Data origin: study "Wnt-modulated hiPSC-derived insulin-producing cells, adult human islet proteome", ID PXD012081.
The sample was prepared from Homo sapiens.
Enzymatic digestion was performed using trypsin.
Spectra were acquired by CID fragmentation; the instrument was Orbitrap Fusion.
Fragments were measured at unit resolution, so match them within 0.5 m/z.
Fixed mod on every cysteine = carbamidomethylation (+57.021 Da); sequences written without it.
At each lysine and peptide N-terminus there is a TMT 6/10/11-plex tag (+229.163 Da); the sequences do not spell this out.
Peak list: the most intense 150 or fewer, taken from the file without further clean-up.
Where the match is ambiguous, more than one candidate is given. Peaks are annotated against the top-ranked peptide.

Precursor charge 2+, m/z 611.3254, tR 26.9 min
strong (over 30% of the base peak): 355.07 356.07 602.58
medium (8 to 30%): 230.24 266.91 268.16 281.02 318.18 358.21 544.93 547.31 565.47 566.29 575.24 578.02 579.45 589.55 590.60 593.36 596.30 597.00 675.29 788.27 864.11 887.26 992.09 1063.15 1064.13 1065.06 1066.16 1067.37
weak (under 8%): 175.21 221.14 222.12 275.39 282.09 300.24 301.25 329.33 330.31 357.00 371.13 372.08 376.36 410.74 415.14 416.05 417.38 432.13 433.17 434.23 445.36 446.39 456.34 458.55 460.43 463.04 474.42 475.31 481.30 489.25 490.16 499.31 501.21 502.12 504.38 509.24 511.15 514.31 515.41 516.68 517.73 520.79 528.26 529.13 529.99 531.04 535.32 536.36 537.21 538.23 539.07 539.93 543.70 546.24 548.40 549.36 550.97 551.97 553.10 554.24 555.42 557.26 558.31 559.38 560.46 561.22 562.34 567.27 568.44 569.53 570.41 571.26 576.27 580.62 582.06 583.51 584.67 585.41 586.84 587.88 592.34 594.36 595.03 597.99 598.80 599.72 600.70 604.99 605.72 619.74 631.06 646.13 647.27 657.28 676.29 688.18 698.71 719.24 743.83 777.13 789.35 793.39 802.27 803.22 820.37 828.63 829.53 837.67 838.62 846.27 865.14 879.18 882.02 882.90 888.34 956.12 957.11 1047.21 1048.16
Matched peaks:
  602.58 precursor-H2O 2+
  887.26 b6
  547.31 y4
  788.27 b5
  675.29 b4
  864.11 y7
  358.21 b1
  318.18 y2-NH3
  865.14 y7 M+1
  789.35 b5 M+1
  548.40 y4 M+1
  434.23 y3
  528.26 b3-H2O
  888.34 b6 M+1
  657.28 b4-H2O
  546.24 b3
  846.27 y7-H2O
First choice: QSTELVCR (secure, 99%)
PTMs: only the fixed ones; Chemical formula: C47[13C]4H89N14[15N]O17S; Error: -1.9 ppm; Intensity explained: 20%; Backbone bonds with an ion: 5 of 7; From protein: Conserved oligomeric Golgi complex subunit 6 (COG6, Q9Y2V7); Protein positions: 615-622; Taxon: Homo sapiens; Neutral mass: 1220.636 Da